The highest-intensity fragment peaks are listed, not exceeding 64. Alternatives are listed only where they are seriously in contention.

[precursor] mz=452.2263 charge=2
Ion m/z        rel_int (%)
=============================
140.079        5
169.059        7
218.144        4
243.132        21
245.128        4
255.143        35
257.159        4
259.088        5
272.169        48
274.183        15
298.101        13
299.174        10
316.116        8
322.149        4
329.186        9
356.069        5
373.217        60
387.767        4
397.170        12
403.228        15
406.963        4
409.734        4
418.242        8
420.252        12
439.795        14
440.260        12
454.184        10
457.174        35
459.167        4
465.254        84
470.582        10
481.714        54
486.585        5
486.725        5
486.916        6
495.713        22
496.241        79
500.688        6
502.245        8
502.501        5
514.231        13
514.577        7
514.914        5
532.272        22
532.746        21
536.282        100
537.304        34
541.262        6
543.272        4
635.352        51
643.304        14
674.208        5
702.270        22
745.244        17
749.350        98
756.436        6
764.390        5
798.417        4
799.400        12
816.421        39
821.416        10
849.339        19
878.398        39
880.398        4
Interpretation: ELEEEVR
Reliability: fairly confident
Modifications: none
Precursor mass error: +3.9 ppm
Backbone bonds with an ion: 4 of 6
Taxon: Cuniculiplasma divulgatum
Precursor neutral mass: 902.438 Da
Fragment annotation: 243.132 b2+, 257.159 y2-NH3+, 274.183 y2+, 403.228 y3+, 532.272 y4+, 643.304 y5-H2O+

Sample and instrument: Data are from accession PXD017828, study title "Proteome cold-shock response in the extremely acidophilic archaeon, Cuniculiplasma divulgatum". The sample analysed here came from Cuniculiplasma divulgatum. Sample details: strain: S5 (JCM 30642T); material: cells; medium: modified DSMZ medium 88. The proteins underwent trypsin digestion.